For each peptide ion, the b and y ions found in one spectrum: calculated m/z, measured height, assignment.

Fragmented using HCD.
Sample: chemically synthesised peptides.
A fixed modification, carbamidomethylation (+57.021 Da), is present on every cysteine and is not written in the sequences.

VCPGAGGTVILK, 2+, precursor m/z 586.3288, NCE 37
(147.113,259) [y1] (260.106,512) [b2] (260.197,244) [y2] (373.281,151) [y3] (456.779,382) [y10^2]
(472.349,91) [y4] (536.795,16) [y11^2] (573.397,51) [y5] (630.419,66) [y6] (687.440,246) [y7]
(700.308,18) [b8] (758.477,193) [y8] (815.499,566) [y9] (912.551,999) [y10]

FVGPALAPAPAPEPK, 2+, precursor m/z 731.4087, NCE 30
(147.113,73) [y1] (244.166,191) [y2] (247.144,86) [b2] (304.166,35) [b3] (403.724,24) [y8^2]
(470.261,184) [y4] (472.255,34) [b5] (579.830,65) [y12^2] (585.340,47) [b6] (608.340,39) [y13^2]
(638.351,249) [y6] (656.377,69) [b7] (806.441,999) [y8] (877.478,431) [y9] (990.562,166) [y10]
(1061.599,57) [y11] (1158.652,43) [y12] (1215.673,139) [y13]

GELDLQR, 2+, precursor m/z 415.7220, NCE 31
(175.119,277) [y1] (187.071,474) [b2] (300.155,49) [b3] (303.178,170) [y2] (322.690,58) [y5^2]
(416.262,828) [y3] (531.289,962) [y4] (644.373,999) [y5]